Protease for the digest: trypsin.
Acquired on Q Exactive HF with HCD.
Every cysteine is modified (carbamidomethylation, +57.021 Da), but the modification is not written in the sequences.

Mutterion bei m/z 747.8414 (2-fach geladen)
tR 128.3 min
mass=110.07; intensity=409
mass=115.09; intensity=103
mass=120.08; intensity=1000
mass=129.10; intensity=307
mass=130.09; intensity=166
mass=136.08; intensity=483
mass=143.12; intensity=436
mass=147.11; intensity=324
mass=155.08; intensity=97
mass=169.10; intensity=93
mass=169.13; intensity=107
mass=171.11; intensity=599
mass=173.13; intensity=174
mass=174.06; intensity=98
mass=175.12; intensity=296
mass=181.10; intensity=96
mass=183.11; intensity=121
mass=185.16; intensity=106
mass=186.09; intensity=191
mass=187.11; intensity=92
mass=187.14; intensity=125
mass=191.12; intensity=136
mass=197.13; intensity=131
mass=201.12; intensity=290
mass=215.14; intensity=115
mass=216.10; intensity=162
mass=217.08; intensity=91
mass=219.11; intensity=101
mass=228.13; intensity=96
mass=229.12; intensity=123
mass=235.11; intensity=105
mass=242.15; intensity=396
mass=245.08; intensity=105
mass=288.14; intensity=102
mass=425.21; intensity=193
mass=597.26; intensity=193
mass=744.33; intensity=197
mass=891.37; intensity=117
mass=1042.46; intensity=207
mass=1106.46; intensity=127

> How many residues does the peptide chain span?
13 residues in total.

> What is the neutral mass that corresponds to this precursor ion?
1493.668 Da, obtained as 2 × (m/z − 1.00728).

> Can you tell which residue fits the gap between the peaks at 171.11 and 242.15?
The difference is 71.04, which corresponds to alanine (A), residue mass 71.04.

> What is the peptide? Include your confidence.
AVAFSQM[Oxidation]FGDYSR, 0.99

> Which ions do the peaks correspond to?
imm F (120.08), imm Y (136.08), a2 (143.12), b2 (171.11), y1 (175.12), AF-CO internal (191.12), SQ internal (216.10), AF internal (219.11), FS internal (235.11), b3 (242.15), y3 (425.21), y5 (597.26), y6 (744.33), y7 (891.37), y9-CH4SO (1042.46), y9 (1106.46)

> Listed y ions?
y1, y3, y5, y6, y7 and y9.

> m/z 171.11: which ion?
At m/z 171.11: b2, corresponding to the first 2 residues (AV), charge 1+.

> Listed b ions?
b2 and b3.

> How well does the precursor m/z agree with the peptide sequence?
The theoretical m/z is 747.8377, which gives an error of +4.9 ppm.